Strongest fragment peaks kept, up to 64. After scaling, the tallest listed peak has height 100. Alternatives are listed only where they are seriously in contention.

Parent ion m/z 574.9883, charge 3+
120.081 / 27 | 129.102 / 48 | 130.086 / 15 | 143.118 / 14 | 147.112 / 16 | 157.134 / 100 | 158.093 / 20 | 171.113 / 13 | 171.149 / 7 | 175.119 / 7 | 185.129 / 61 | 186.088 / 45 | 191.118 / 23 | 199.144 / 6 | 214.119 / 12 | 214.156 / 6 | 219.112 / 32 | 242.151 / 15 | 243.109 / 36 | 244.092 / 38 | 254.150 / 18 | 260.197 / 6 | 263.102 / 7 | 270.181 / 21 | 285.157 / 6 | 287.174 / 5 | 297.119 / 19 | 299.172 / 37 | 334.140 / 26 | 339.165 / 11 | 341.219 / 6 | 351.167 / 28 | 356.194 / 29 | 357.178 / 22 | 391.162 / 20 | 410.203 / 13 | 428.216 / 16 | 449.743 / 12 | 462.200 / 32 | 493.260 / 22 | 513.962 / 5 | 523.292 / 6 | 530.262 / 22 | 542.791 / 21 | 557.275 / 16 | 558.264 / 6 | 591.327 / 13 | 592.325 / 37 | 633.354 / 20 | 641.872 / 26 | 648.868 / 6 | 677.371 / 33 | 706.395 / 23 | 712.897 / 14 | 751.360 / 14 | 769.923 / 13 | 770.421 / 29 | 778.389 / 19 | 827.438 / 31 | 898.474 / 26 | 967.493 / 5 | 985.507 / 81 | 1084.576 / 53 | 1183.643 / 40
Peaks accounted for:
- y1-H2O, 129.102
- y1-NH3, 130.086
- internal-GI-CO, 143.118
- y1, 147.112
- a2, 157.134
- internal-AN-CO, 158.093
- internal-GI, 171.113
- internal-VV-CO, 171.149
- b2, 185.129
- internal-AN, 186.088
- internal-VV, 199.144
- internal-AGI, 242.151
- internal-NAG, 243.109
- y2, 260.197
- internal-GIV, 270.181
- b3, 299.172
- internal-AGIV, 341.219
- internal-NAGI, 356.194
- b5-NH3, 410.203
- y9++, 449.743
- y10++, 493.260
- b6-NH3, 523.292
- y11++, 542.791
- y12++, 592.325
- y6, 633.354
- y13++, 648.868
- y15++, 712.897
- y16++, 769.923
- y7, 770.421
- y8, 827.438
- y9, 898.474
- y10-H2O, 967.493
- y10, 985.507
- y11, 1084.576
- y12, 1183.643
Likeliest peptide: LANAGIVVSAGHSNATLK
Certainty: 0.99
Could also be: n/a
PTMs: none
Formula: C74H127N23O24
Calculated mass: 1721.9424 Da
Precursor error: +0.4 ppm
Share of listed intensity explained: 63%
Bonds covered: 12 of 17
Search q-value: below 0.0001
Stretches of unproven order: L1-A2, A4-G5, S13-T16

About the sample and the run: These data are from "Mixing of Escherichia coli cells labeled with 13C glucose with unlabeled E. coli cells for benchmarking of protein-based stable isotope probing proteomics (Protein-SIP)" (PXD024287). Biological source: Escherichia coli. The sample: strain: K-12; material: cell pellet; medium: M9 minimal medium with glucose. Digestion enzyme: trypsin. The measurements used Q Exactive Plus as the mass spectrometer and HCD for fragmentation.